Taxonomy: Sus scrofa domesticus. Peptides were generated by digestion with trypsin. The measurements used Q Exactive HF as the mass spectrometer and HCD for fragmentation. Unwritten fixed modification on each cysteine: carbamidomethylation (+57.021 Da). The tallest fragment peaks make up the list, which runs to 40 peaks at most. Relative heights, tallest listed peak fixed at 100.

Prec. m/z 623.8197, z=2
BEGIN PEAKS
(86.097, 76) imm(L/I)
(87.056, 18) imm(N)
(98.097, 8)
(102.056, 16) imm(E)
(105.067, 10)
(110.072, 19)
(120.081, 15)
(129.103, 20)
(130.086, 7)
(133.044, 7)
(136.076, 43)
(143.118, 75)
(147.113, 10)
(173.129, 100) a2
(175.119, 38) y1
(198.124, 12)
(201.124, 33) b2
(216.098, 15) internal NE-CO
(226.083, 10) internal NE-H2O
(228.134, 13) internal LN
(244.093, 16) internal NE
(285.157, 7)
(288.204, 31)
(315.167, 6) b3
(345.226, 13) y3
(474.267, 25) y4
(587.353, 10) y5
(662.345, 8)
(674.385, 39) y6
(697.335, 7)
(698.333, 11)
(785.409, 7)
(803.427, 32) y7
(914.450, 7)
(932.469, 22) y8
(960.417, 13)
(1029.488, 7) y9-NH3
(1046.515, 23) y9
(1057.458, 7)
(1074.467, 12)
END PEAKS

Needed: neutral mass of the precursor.
Take the m/z, subtract 1.00728, multiply what remains by 2, and you get 1245.625 Da.

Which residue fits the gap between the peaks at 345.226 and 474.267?
A gap of 129.041 fits glutamate (E), residue mass 129.043.

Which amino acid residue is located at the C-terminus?
Arginine (R)

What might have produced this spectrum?
SLNEESIEAVR
Reliability: 0.99
Could also be: none close

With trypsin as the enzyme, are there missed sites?
No missed cleavages.